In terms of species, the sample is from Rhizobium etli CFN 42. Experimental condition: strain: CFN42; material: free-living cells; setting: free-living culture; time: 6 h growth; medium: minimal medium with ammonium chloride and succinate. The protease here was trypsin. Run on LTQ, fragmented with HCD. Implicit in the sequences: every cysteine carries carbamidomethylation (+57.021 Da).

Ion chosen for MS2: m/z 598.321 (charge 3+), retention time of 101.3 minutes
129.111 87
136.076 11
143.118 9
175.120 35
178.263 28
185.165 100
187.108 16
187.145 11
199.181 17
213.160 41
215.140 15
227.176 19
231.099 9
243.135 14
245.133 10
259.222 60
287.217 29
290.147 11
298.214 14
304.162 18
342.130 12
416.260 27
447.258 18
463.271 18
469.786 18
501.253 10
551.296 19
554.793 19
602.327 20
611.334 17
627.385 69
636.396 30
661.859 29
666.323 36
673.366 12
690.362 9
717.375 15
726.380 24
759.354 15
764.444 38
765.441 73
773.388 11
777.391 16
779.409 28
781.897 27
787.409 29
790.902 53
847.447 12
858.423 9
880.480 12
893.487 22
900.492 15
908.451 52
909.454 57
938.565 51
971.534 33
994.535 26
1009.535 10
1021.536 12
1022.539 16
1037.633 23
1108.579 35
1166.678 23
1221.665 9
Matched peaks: 175.120 -> y1+ +R, 304.162 -> y2+ +E, 627.385 -> y5+ +PLL, 764.444 -> y6+ +H, 893.487 -> y7+ +E, 994.535 -> y8+ +T, 1108.579 -> y9+ +N, 554.793 -> y9++, 1221.665 -> y10+ +L, 611.334 -> y10++, 661.859 -> y11++ +T, 726.380 -> y12++ +E, 790.902 -> y13++ +E, 847.447 -> y14++ +L, 213.160 -> b2+ +VL, 602.327 -> y10-H2O++, 717.375 -> y12-H2O++, 781.897 -> y13-H2O++, 185.165 -> a2+
ID: VLEETLNTEHPLLER (0.99)
Modifications: none
Chemical formula: C78H129N21O27
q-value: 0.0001
Protein: Polyphosphate kinase (ppk, Q2KA42)
Measured neutral mass: 1791.941 Da